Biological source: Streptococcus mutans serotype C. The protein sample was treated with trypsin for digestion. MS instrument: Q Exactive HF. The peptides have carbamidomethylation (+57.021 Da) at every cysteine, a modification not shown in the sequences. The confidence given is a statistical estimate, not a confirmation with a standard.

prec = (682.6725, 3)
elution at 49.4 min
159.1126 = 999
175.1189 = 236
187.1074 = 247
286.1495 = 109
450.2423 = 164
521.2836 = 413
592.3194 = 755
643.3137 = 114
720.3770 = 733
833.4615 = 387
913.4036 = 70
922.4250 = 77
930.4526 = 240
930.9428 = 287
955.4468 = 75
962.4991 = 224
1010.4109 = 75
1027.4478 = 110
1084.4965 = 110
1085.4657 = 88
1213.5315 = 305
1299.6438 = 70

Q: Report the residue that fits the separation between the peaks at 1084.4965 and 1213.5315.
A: The spacing of 129.0350 matches glutamate (E), whose residue mass is 129.0426.

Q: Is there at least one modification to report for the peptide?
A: No, there is none to report.

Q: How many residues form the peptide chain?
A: 18 residues long.

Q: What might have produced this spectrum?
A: SVNGREPSQEELQAAFQR
Posterior probability: 99%

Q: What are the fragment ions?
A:
175.1189 y1
450.2423 y3
521.2836 y4
592.3194 y5
720.3770 y6
833.4615 y7
962.4991 y8
930.4526 y16++
187.1074 b2
643.3137 b6
955.4468 b9
1084.4965 b10
1213.5315 b11
286.1495 y2-NH3
159.1126 a2

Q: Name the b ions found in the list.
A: b2, b6, b9, b10 and b11.

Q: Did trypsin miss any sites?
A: 1 missed: after R5.

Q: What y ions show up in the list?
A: y1, y3, y4, y5, y6, y7, y8 and y16.

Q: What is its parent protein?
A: Uncharacterized protein (SMU_1644c, Q8DSW4), residues 12 to 29.